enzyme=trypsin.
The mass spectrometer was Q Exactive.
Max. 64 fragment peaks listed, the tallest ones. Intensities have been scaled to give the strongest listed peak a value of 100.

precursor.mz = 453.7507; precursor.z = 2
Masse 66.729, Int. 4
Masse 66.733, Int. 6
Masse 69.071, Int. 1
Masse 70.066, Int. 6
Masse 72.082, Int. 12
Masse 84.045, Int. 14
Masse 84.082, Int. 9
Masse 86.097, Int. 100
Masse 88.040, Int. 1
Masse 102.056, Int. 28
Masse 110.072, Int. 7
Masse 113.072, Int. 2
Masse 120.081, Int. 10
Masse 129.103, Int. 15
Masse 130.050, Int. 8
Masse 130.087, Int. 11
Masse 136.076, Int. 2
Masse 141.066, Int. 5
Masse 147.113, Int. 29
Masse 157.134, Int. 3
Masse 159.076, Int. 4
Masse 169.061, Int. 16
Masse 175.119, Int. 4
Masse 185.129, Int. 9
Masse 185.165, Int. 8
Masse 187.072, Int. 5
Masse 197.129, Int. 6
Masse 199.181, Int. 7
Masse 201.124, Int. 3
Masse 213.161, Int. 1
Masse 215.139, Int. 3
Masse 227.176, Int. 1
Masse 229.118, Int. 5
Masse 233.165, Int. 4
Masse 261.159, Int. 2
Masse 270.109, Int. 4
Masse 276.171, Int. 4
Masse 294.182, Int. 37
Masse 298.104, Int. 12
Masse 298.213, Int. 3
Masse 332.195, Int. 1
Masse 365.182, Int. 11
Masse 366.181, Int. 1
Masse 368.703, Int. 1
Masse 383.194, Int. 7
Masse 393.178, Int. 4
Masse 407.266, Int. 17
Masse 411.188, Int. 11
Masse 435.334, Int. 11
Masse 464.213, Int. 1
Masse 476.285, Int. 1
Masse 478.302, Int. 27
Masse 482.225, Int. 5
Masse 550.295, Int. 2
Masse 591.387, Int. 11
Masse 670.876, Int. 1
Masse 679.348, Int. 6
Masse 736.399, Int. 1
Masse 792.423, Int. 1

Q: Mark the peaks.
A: {"y1 +K": 147.113, "y2 +F": 294.182, "y3 +L": 407.266, "y4 +A": 478.302, "y5 +L": 591.387, "b2 +EG": 187.072, "y1-18": 129.103, "y1-17": 130.087, "y2-18": 276.171, "b2-18": 169.061, "b3-18": 298.104, "b4-18": 411.188, "b5-18": 482.225, "a1": 102.056, "a2": 159.076, "internal LA-28": 157.134, "internal LA": 185.129, "internal LF-28": 233.165, "internal LF": 261.159, "internal LAL": 298.213, "internal ALF": 332.195, "immonium E-18": 84.045, "immonium K-17": 84.082, "immonium L/I": 86.097, "immonium F": 120.081}

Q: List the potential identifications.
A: EGELALFK (99%)

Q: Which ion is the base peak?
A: mz=86.097; ion=immonium L/I; description=the immonium ion of leucine or isoleucine

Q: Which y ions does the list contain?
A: y1, y2, y3, y4 and y5.

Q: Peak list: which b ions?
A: b2.